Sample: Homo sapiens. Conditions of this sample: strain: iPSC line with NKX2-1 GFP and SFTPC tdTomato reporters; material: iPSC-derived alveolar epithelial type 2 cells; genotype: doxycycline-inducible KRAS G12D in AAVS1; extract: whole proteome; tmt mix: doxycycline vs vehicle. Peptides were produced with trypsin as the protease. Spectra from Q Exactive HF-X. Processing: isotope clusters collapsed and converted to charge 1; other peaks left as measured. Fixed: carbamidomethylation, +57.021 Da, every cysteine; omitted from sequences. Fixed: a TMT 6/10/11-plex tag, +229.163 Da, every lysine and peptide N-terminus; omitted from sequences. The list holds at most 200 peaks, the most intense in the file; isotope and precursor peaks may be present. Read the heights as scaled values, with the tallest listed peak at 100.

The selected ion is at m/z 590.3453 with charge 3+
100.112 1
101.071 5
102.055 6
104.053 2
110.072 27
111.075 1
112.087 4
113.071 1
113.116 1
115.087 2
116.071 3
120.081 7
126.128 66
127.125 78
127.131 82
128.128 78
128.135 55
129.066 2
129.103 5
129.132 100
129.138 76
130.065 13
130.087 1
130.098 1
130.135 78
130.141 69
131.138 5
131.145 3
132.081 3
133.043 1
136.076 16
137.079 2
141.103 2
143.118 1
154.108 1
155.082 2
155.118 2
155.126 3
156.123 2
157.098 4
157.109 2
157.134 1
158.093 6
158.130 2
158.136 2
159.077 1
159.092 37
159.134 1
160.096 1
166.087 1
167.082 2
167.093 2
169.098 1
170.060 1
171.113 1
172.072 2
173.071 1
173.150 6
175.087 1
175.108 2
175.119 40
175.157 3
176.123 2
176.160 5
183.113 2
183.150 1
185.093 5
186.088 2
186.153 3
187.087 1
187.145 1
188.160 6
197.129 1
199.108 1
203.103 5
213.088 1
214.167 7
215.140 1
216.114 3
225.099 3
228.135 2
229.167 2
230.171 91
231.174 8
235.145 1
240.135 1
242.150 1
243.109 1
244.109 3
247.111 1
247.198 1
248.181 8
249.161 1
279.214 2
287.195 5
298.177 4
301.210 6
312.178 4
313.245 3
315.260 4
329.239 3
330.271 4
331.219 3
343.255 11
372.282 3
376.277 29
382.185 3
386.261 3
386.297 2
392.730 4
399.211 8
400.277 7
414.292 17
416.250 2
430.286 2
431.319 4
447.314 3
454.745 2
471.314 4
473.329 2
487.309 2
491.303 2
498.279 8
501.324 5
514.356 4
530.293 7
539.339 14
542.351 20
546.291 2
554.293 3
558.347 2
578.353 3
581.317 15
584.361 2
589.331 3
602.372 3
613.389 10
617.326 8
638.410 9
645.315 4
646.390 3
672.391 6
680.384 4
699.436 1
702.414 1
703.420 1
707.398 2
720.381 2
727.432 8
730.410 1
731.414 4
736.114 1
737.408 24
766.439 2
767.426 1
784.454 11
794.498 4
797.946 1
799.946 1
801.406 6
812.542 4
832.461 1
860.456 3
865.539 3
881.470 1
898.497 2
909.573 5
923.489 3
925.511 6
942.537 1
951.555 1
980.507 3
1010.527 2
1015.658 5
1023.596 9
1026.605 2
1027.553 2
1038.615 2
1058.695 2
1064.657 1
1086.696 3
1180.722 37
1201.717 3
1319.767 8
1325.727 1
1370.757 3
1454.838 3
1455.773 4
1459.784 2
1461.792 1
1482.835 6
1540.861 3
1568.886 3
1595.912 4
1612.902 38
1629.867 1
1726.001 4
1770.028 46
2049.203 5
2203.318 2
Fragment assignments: 175.119 [y1 +R]; 909.573 [y5]; 1038.615 [y6 +E]; 1482.835 [y10]; 287.195 [b1 +G]; 400.277 [b2 +L]; 501.324 [b3 +T]; 602.372 [b4 +T]; 731.414 [b5 +E]; 860.456 [b6 +E]; 157.109 [y1-H2O]; 158.093 [y1-NH3]; 584.361 [b4-H2O]; 372.282 [a2]; 473.329 [a3]; 703.420 [a5]; 832.461 [a6]; 102.055 [E immonium]; 112.087 [R-NH3 immonium]; 136.076 [Y immonium]; 230.171 [cleaved tag]; 126.128 [reporter]; 127.125 [reporter]; 127.131 [reporter]; 128.128 [reporter]; 128.135 [reporter]; 129.132 [reporter]; 129.138 [reporter]; 130.135 [reporter]; 130.141 [reporter]; 131.138 [reporter]; 131.145 [reporter]; 137.079 [Y immonium 13C]; 176.123 [y1 13C]; 231.174 [cleaved tag 13C]
Ranked matches:
1) GLTTEETKYLR, very likely, 90%
Modifications: only the fixed ones
Chemical formula: C73[13C]8H135N17[15N]2O24
Backbone bonds with an ion: 7 of 10
Taxon: Homo sapiens
Order not shown by the fragments: T7-L10